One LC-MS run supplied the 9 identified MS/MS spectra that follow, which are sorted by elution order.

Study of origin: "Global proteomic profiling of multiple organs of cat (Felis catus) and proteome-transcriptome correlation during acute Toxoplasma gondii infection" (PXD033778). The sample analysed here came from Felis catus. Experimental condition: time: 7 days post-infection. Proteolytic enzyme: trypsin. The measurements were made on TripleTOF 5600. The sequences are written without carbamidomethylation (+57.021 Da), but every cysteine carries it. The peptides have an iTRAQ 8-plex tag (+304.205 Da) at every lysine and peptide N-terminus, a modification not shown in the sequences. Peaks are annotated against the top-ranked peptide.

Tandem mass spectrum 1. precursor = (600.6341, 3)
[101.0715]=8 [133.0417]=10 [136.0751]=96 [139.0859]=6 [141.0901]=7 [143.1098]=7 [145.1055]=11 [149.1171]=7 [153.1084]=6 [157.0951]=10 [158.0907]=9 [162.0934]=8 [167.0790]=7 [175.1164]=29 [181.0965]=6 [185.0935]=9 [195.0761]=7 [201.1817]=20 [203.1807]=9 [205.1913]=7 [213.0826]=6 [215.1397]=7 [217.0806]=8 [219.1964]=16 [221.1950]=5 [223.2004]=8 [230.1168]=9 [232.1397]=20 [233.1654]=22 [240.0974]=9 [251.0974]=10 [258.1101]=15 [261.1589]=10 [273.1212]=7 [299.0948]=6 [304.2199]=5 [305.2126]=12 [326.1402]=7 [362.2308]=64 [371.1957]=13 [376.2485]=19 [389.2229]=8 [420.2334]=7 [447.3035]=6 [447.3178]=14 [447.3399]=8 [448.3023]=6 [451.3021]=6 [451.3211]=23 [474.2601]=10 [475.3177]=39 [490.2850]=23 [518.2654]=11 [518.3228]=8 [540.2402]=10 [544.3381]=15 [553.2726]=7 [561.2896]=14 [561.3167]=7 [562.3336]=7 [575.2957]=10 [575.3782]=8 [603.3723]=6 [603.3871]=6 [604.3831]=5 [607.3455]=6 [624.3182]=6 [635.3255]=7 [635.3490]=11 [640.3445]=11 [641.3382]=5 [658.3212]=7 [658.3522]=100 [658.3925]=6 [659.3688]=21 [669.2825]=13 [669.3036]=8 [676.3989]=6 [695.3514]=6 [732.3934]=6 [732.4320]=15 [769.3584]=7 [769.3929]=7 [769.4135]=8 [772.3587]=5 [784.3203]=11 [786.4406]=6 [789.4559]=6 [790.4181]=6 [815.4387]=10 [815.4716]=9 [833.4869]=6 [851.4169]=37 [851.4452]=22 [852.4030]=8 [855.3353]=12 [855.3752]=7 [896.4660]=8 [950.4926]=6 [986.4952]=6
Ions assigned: 175.1164 is y1 +R | 232.1397 is y2 +G | 181.0965 is y3++ +E | 474.2601 is y4 +L | 561.2896 is y5 +S | 658.3522 is y6 +P | 362.2308 is b1 +G | 475.3177 is b2 +L | 635.3490 is b3 +C | 851.4169 is b5 +TD | 158.0907 is y1-NH3 | 640.3445 is y6-H2O | 769.3929 is y7-NH3 | 447.3178 is a2 | 607.3455 is a3 | 101.0715 is Imm-Q | 133.0417 is Imm-C(cam) | 136.0751 is Imm-Y | 305.2126 is tag ion
Best match: GLCTDYQPSLEGR
Chance of being right: 99%
Alternative assignments: none in contention
Precursor error: -1.2 ppm | Explained intensity: 41% | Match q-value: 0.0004 | Organism: Felis catus | Neutral mass: 1798.880 Da | Stretches of unproven order: T4-D5, Y6-Q7

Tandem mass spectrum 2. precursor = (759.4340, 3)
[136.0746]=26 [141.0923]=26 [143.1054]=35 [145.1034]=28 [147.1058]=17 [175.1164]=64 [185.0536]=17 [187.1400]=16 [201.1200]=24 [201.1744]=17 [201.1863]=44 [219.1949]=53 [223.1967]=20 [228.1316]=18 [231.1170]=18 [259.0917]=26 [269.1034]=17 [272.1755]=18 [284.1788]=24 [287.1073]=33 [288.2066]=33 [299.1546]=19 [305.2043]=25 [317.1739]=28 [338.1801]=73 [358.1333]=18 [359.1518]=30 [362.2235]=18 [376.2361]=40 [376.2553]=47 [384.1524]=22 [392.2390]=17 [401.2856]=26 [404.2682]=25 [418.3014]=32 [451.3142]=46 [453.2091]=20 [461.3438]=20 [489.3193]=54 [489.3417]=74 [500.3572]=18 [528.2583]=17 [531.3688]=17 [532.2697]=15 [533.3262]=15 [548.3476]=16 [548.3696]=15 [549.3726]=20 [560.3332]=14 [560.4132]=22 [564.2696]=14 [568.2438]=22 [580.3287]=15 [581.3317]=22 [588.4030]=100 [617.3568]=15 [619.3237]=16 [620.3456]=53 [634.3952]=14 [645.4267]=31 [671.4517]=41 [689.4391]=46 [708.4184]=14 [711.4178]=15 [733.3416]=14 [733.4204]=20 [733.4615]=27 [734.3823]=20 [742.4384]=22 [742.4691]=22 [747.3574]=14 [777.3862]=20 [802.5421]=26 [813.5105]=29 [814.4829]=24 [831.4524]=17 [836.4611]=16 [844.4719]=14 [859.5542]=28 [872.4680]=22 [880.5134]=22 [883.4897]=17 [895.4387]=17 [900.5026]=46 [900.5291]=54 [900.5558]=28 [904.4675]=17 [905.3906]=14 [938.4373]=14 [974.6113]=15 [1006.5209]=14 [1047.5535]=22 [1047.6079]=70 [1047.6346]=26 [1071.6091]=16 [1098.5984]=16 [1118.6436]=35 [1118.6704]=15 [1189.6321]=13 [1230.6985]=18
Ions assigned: 175.1164 is y1 +R | 288.2066 is y2 +I | 401.2856 is y3 +I | 500.3572 is y4 +V | 742.4691 is y6 +NQ | 813.5105 is y7 +A | 900.5291 is y8 +S | 1047.6079 is y9 +F | 1118.6436 is y10 +A | 376.2553 is b1 +A | 489.3417 is b2 +L | 588.4030 is b3 +V | 689.4391 is b4 +T | 802.5421 is b5 +L | 859.5542 is b6 +G | 883.4897 is y8-NH3 | 836.4611 is y16-NH3++ | 671.4517 is b4-H2O | 461.3438 is a2 | 560.4132 is a3
Best match: ALVTLGNNAAFSANQVIIR
Chance of being right: 99%
Alternative assignments: none in contention
Precursor error: -6.7 ppm | Explained intensity: 30% | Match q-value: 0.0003 | Organism: Felis catus | Neutral mass: 2275.280 Da | Stretches of unproven order: N7-A9, N14-Q15

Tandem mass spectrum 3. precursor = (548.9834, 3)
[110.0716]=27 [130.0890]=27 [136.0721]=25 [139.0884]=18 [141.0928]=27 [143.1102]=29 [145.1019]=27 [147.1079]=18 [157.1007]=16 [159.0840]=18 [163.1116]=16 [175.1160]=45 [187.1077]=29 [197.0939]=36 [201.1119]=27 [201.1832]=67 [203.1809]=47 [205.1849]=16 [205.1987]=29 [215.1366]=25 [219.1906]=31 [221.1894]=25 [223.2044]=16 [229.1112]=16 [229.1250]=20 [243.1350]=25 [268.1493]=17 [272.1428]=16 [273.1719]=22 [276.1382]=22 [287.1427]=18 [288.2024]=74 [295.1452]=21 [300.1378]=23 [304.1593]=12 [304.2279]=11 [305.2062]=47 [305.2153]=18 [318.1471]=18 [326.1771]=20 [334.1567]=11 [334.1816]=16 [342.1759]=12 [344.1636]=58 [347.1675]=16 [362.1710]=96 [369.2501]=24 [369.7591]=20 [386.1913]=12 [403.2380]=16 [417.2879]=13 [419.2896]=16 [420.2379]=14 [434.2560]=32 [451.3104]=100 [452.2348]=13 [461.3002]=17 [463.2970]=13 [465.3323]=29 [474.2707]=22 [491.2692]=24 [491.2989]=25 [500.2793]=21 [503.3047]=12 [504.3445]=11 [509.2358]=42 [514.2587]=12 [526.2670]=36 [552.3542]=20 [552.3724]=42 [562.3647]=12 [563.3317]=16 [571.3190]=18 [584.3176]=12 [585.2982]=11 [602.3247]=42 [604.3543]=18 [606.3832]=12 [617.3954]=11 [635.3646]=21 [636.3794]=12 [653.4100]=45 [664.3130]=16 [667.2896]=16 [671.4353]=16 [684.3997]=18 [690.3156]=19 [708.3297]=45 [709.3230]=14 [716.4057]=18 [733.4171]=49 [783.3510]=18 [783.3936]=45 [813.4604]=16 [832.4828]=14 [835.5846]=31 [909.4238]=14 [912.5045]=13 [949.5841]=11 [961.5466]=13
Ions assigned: 175.1160 is y1 +R | 288.2024 is y2 +I | 403.2380 is y3 +D | 500.2793 is y4 +P | 571.3190 is y5 +A | 684.3997 is y6 +I | 813.4604 is y7 +E | 912.5045 is y8 +V | 491.2989 is b1 +W | 733.4171 is b3 +LE | 832.4828 is b4 +V | 961.5466 is b5 +E | 463.2970 is a1
Best match: WLEVEIAPDIR
Chance of being right: 90%
Alternative assignments: none in contention
Precursor error: +5.7 ppm | Explained intensity: 14% | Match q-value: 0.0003 | Organism: Felis catus | Neutral mass: 1643.928 Da | Stretches of unproven order: L2-E3

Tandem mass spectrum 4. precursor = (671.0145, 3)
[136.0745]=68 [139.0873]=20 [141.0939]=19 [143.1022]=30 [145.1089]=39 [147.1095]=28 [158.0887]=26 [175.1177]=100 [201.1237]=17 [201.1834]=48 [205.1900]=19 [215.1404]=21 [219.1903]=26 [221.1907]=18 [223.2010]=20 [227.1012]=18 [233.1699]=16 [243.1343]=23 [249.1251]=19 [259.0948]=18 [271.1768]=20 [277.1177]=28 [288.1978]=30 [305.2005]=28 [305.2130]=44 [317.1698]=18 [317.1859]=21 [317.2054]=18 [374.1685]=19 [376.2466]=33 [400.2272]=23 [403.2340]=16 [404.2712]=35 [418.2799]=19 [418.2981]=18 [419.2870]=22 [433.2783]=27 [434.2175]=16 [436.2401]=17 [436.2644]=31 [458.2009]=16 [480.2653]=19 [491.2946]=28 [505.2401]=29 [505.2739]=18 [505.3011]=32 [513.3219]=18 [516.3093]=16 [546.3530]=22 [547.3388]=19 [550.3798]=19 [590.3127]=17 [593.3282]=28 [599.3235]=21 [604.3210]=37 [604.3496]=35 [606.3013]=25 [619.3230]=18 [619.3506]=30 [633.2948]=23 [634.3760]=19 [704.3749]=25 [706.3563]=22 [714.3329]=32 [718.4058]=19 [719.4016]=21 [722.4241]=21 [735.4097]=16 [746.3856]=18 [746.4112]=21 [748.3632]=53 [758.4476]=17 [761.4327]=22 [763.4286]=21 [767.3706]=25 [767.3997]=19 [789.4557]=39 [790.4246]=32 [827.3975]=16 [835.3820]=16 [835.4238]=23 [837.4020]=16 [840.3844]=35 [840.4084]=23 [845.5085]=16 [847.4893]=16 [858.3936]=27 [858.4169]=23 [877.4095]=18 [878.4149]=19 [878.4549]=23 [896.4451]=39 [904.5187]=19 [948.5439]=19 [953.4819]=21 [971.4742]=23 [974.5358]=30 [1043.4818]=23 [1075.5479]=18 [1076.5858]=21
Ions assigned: 175.1177 is y1 +R | 288.1978 is y2 +L | 516.3093 is y4 +VE | 758.4476 is y6 +IE | 1075.5479 is y9 +TES | 376.2466 is b1 +A | 505.3011 is b2 +E | 604.3496 is b3 +V | 718.4058 is b4 +N | 789.4557 is b5 +A | 158.0887 is y1-NH3 | 271.1768 is y2-NH3 | 305.2130 is tag ion
Best match: AEVNAFTESIEVELR
Chance of being right: 90%
Alternative assignments: none in contention
Precursor error: -17.9 ppm | Explained intensity: 17% | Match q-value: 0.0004 | Organism: Felis catus | Neutral mass: 2010.022 Da | Stretches of unproven order: T7-S9, I10-E11, V12-E13

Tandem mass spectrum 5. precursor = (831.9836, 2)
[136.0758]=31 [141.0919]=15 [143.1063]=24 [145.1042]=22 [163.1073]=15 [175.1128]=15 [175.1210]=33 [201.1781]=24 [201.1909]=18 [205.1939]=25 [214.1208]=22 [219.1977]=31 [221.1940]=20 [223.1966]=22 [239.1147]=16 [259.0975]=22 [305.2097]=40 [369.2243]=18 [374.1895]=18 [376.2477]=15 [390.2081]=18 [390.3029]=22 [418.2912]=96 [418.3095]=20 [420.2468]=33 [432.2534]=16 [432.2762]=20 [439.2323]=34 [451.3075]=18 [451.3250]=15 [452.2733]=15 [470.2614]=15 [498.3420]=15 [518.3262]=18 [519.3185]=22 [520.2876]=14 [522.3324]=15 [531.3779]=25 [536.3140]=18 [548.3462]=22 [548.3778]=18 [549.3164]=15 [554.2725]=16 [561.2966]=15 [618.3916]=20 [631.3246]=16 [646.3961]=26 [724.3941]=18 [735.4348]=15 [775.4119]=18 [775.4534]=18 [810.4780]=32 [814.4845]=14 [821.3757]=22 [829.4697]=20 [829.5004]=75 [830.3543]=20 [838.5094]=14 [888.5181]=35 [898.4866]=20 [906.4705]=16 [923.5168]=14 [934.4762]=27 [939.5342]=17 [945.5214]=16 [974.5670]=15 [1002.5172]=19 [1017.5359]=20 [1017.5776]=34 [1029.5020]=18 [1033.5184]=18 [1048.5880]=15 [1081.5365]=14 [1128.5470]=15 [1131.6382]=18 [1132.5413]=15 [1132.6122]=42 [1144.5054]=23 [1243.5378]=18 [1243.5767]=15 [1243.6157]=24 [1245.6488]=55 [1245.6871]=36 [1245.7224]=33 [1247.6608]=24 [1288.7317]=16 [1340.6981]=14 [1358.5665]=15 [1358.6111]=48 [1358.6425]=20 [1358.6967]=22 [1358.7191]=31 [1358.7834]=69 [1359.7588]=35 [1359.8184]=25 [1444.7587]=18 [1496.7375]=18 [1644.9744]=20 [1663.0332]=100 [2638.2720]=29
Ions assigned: 175.1210 is y1 +R | 432.2534 is y4 +GVT | 561.2966 is y5 +E | 1017.5776 is y9 | 1245.6871 is y11 +LD | 418.2912 is b1 +L | 531.3779 is b2 +L | 646.3961 is b3 +D | 775.4534 is b4 +E | 888.5181 is b5 +L | 1288.7317 is b9 | 390.3029 is a1 | 305.2097 is tag ion
Best match: LLDELTLEGVTR
Chance of being right: 99%
Alternative assignments: none in contention
Precursor error: +1.2 ppm | Explained intensity: 17% | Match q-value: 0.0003 | Organism: Felis catus | Neutral mass: 1661.953 Da | Stretches of unproven order: T6-L7, V10-T11

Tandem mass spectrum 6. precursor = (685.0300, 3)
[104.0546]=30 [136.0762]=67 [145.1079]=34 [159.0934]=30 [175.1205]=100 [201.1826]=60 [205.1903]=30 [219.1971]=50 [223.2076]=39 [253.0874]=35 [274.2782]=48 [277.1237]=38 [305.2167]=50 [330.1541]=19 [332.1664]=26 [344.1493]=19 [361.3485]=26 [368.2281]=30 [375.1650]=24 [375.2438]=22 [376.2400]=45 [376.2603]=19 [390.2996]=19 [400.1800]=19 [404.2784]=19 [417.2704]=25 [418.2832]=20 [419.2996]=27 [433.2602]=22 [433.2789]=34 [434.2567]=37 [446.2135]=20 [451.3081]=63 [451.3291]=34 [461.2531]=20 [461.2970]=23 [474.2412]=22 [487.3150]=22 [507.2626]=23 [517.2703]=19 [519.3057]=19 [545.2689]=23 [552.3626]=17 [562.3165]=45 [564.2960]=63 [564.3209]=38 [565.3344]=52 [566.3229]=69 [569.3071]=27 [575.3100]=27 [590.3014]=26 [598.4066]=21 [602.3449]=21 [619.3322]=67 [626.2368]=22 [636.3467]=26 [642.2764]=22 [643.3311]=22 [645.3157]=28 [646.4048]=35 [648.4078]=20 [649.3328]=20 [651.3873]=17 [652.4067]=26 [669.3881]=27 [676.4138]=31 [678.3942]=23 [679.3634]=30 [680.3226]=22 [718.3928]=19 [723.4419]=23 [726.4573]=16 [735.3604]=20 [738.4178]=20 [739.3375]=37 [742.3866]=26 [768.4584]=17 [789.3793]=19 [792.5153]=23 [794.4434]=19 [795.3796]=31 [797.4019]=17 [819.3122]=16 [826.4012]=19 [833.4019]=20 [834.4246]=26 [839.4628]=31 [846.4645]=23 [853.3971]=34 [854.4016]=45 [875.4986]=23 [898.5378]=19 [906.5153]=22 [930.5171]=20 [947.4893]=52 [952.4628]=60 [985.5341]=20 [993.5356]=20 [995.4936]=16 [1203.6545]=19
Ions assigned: 175.1205 is y1 +R | 575.3100 is y5 | 906.5153 is y8 +LAF | 993.5356 is y9 +S | 433.2789 is b1 +Q | 619.3322 is b3 +AD | 718.3928 is b4 +V | 846.4645 is b5 +Q | 679.3634 is p-NH3+++
Best match: QADVQTLSLAFEAVTR
Chance of being right: 90%
Alternative assignments: none in contention
Precursor error: -23.2 ppm | Explained intensity: 12% | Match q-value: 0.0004 | Organism: Felis catus | Neutral mass: 2052.068 Da | Stretches of unproven order: A2-D3, T6-L7, L9-F11, E12-T15

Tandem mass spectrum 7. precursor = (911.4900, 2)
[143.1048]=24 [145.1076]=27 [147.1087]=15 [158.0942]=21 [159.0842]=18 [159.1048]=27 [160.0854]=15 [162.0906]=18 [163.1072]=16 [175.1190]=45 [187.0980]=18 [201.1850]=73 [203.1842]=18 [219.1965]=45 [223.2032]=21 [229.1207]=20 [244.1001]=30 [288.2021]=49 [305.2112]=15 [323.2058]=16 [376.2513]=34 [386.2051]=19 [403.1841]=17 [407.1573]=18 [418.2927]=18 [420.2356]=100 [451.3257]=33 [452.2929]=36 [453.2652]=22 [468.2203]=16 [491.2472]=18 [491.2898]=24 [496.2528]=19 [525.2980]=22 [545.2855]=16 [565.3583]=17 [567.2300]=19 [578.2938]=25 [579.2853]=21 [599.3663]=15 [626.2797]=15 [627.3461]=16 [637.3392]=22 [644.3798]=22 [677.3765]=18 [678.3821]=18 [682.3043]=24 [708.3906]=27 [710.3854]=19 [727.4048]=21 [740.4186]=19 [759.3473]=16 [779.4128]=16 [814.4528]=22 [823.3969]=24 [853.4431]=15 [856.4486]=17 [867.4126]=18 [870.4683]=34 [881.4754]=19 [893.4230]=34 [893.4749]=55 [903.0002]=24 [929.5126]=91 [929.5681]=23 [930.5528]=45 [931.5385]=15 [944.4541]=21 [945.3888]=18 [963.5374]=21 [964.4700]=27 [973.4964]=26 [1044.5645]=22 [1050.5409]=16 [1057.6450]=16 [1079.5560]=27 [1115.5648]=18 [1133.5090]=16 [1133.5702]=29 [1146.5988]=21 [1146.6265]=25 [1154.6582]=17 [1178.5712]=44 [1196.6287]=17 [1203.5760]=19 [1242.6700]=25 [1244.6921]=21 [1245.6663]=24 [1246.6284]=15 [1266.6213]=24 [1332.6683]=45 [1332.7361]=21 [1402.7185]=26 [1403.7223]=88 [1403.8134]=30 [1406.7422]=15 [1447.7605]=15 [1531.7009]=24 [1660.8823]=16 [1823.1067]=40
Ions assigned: 175.1190 is y1 +R | 288.2021 is y2 +L | 644.3798 is y5 +INE | 929.5126 is y7 +WV | 1044.5645 is y8 +D | 1402.7185 is y12 | 420.2356 is b1 +D | 677.3765 is b4 +ASV | 158.0942 is y1-NH3 | 627.3461 is y5-NH3 | 305.2112 is tag ion
Best match: DASVTDWVINELR
Chance of being right: 99%
Alternative assignments: none in contention
Precursor error: +4.3 ppm | Explained intensity: 17% | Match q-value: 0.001 | Neutral mass: 1820.965 Da | Stretches of unproven order: A2-V4, W7-V8, I9-E11

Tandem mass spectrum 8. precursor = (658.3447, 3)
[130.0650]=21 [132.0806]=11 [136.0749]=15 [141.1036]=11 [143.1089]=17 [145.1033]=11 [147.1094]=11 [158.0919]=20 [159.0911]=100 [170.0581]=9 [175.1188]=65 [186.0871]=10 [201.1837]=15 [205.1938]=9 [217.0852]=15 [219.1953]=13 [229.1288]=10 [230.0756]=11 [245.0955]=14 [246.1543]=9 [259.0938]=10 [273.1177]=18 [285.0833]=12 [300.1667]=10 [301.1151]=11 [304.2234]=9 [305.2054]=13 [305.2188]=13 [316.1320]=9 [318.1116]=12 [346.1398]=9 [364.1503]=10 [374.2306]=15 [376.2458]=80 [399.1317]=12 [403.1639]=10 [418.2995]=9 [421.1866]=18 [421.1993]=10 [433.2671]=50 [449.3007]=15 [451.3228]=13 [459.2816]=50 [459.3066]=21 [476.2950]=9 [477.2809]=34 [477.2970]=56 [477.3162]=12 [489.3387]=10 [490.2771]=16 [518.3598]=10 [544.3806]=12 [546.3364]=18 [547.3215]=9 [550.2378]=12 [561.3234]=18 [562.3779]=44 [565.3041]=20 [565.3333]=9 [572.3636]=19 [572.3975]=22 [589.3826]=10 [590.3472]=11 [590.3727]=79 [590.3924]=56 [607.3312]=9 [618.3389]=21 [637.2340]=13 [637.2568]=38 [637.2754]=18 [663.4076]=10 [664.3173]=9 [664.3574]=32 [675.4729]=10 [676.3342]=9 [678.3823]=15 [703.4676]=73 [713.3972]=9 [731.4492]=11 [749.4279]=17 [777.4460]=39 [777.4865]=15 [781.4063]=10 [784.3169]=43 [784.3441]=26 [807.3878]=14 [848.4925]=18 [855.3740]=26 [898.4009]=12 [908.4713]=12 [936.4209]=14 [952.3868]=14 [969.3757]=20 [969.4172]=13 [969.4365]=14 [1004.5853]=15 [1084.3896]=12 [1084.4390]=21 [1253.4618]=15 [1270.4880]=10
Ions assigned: 175.1188 is y1 +R | 421.1866 is y3 +MD | 550.2378 is y4 +E | 637.2568 is y5 +S | 784.3169 is y6 +F | 855.3740 is y7 +A | 969.4172 is y8 +N | 1084.4390 is y9 +D | 376.2458 is b1 +A | 477.2970 is b2 +T | 590.3727 is b3 +I | 703.4676 is b4 +L | 1004.5853 is b6 +WD | 158.0919 is y1-NH3 | 273.1177 is y2-NH3 | 952.3868 is y8-NH3 | 459.2816 is b2-H2O | 572.3636 is b3-H2O | 449.3007 is a2 | 562.3779 is a3 | 675.4729 is a4 | 186.0871 is internal-NA | 230.0756 is internal-DN | 301.1151 is internal-DNA | 346.1398 is internal-FSE-H2O | 364.1503 is internal-FSE | 159.0911 is Imm-W
Best match: ATILWDNAFSEMDR
Chance of being right: 90%
Alternative assignments: none in contention
Precursor error: +23.1 ppm | Explained intensity: 45% | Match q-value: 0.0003 | Organism: Felis catus | Neutral mass: 1972.012 Da | Stretches of unproven order: M12-D13

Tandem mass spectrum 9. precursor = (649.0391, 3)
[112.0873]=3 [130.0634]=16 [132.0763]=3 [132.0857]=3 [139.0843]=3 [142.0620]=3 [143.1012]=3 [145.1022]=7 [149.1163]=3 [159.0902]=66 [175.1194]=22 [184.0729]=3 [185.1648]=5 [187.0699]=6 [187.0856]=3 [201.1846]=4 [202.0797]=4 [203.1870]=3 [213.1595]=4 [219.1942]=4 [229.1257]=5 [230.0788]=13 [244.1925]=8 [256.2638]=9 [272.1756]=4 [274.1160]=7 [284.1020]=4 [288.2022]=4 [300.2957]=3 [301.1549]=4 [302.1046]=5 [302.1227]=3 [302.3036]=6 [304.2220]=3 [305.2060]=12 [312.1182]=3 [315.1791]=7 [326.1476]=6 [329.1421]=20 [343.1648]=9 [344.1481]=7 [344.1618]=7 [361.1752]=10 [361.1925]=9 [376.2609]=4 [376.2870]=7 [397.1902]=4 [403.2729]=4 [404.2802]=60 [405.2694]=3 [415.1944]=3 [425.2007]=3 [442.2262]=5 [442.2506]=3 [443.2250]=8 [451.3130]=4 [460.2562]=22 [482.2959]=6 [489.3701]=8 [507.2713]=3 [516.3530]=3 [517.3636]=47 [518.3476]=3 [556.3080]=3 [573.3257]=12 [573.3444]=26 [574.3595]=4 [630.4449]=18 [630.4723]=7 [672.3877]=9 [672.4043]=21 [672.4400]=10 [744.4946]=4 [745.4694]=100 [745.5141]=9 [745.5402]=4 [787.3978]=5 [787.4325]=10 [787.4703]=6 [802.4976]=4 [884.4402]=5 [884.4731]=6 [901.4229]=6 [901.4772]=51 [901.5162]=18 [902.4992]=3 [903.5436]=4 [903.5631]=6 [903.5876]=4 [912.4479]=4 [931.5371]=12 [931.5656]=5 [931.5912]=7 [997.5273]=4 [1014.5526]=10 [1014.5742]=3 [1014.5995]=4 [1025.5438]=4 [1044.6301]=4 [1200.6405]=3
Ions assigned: 175.1194 is y1 +R | 460.2562 is y4 +VGE | 573.3444 is y5 +L | 672.4043 is y6 +V | 787.4325 is y7 +D | 901.4772 is y8 +N | 1014.5526 is y9 +I | 1200.6405 is y10 +W | 404.2802 is b1 +V | 517.3636 is b2 +L | 630.4449 is b3 +I | 745.4694 is b4 +D | 931.5656 is b5 +W | 1044.6301 is b6 +I | 344.1618 is y3-NH3 | 443.2250 is y4-NH3 | 556.3080 is y5-NH3 | 884.4402 is y8-NH3 | 997.5273 is y9-NH3 | 376.2870 is a1 | 489.3701 is a2 | 903.5631 is a5 | 185.1648 is internal-VL-CO | 187.0699 is internal-GE | 213.1595 is internal-VL | 230.0788 is internal-ND | 112.0873 is Imm-R-NH3 | 159.0902 is Imm-W
Best match: VLIDWINDVLVGER
Chance of being right: 99%
Alternative assignments: none in contention
Precursor error: -1.7 ppm | Explained intensity: 57% | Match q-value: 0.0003 | Organism: Felis catus | Neutral mass: 1944.095 Da | Stretches of unproven order: V11-E13